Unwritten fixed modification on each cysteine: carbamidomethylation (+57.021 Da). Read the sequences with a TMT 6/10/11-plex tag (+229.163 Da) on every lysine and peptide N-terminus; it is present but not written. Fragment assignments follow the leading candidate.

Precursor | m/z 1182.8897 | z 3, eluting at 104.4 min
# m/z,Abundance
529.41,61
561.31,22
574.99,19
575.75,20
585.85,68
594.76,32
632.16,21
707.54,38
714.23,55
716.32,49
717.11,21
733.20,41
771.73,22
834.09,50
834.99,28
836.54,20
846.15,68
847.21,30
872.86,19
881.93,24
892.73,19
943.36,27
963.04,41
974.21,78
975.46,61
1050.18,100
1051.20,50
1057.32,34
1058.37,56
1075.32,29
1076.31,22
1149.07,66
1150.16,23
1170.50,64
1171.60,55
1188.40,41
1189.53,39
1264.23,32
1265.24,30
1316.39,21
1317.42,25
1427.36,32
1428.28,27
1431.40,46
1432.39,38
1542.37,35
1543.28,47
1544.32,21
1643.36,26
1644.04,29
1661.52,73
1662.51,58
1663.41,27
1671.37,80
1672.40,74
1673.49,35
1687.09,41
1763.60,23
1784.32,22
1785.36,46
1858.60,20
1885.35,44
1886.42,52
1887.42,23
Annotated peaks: y8 1050.18 | y13 1671.37 | b7 974.21 | y13 isotope 1672.40 | b13 1661.52 | b6 846.15 | y9 1149.07 | b13 isotope 1662.51 | y17++ 1058.37 | y11++ 714.23 | y8 isotope 1051.20 | y6 834.09 | b11 1431.40 | b9 1188.40 | b5 733.20 | b27++ 1687.09 | y7 963.04 | b9 isotope 1189.53 | b11 isotope 1432.39 | y12 1542.37 | b8-H2O 1057.32 | y10 1264.23 | y11 1427.36 | b6 isotope 847.21 | y10 isotope 1265.24 | b8 1075.32 | y6 isotope 834.99 | y15++ 943.36 | y11 isotope 1428.28 | b26++ 1643.36 | b14++ 881.93 | y9 isotope 1150.16 | y14 1784.32 | b8 isotope 1076.31 | y12++ 771.73 | b4 632.16 | b10 1316.39 | y13++ 836.54 | y9++ 574.99 | b14-H2O++ 872.86 | y14++ 892.73
Interpretation: TTEATLQTIQDMVTIEDYDVSECFQHSR 99%
Theoretical neutral mass: 3545.6493 Da; Mass error: -0.6 ppm; Share of listed intensity explained: 65%; Bonds covered: 20 of 27; Protein: SLIT-ROBO Rho GTPase-activating protein 1 (Srgap1, Q91Z69); Position in protein: 379-406; Stretches of unproven order: T1-A4, M12-V13, C23-H26

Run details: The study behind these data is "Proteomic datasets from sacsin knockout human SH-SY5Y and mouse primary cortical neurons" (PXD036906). Organism(s): Mus musculus. Protease used: trypsin. Fragment ions were generated by CID. Low-resolution MS/MS; allow 0.5 m/z on fragment masses.